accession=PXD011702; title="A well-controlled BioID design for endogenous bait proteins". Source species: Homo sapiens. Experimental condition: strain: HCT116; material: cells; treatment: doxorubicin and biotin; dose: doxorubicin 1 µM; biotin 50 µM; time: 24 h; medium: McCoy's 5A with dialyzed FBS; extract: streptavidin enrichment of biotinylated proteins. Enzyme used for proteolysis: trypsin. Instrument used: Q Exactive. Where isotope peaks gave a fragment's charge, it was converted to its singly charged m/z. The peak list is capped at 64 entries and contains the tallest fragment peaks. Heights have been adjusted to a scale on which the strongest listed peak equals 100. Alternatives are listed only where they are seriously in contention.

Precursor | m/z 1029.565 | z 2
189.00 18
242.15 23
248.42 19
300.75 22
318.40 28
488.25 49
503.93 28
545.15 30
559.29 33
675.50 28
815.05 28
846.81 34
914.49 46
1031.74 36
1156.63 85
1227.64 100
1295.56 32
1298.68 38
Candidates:
1) AAVIEYLAAEILELAGNAAR (90%)
Modifications: none | Molecular formula: C92H152N24O29 | Theoretical neutral mass: 2057.1157 Da | Bonds covered: 7 of 19 | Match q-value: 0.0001 | Neutral mass: 2057.115 Da | Cleavage: one end was not made by the enzyme | Stretches of unproven order: A1-V3, I4-L7, E10-I11, L12-L14, G16-R20
Peak annotations: 488.25 y5; 559.29 y6 +A; 914.49 y9 +LEL; 1156.63 y11 +EI; 1227.64 y12 +A; 1298.68 y13 +A; 242.15 b3 +AAV